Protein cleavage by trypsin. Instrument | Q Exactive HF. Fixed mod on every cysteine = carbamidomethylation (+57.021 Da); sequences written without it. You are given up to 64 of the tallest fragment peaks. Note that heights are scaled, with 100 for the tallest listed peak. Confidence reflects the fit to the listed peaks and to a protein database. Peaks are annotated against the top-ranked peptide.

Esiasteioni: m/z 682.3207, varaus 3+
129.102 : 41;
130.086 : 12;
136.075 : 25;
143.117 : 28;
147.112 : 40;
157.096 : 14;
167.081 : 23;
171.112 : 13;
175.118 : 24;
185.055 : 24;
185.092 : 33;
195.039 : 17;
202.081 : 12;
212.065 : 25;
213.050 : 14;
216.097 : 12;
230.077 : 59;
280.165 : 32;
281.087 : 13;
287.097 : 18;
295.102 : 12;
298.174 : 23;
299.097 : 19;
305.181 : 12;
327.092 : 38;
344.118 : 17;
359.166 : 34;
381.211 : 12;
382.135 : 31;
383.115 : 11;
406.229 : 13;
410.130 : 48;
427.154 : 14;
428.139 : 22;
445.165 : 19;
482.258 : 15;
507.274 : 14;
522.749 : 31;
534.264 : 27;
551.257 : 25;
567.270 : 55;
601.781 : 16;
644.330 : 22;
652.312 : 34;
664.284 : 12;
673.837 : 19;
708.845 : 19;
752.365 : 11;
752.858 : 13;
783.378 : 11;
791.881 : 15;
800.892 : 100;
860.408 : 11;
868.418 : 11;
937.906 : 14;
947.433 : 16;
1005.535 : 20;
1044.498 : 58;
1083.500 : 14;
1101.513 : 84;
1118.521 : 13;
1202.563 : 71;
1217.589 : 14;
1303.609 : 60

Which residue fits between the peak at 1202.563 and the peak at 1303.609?
Gap: 101.046 | Match: threonine (T) | Residue mass: 101.048

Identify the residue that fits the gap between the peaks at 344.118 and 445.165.
Taking the difference yields 101.047, in agreement with threonine (T), residue mass 101.048.

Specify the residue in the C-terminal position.
Lysine [K].

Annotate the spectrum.
147.112	y1
305.181	y3
406.229	y4
507.274	y5
644.330	y6
860.408	y8
947.433	y9
1044.498	y10
522.749	y10 2+
1101.513	y11
551.257	y11 2+
1202.563	y12
601.781	y12 2+
1303.609	y13
652.312	y13 2+
708.845	y14 2+
752.365	y15 2+
800.892	y16 2+
230.077	b2
287.097	b3
344.118	b4
445.165	b5
129.102	y1-H2O
130.086	y1-NH3
1083.500	y11-H2O
791.881	y16-H2O 2+
212.065	b2-H2O
213.050	b2-NH3
327.092	b4-NH3
427.154	b5-H2O
428.139	b5-NH3
202.081	a2
157.096	internal PS-CO
167.081	internal PS-H2O
185.092	internal PS
216.097	internal GGT
280.165	internal PSI-H2O
298.174	internal PSI

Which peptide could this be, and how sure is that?
DNGGTPSITTGPSTDHTTGTK - 0.99

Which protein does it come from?
MAM and LDL-receptor class A domain-containing protein 2-like (LOC116297172, A0A6P8I808, Actinia tenebrosa), residues 4136 to 4156.

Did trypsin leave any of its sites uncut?
No site was missed.

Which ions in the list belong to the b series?
b2, b3, b4 and b5.

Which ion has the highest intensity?
m/z 800.892 is y16 2+: the last 16 residues (PSITTGPSTDHTTGTK), charge 2+.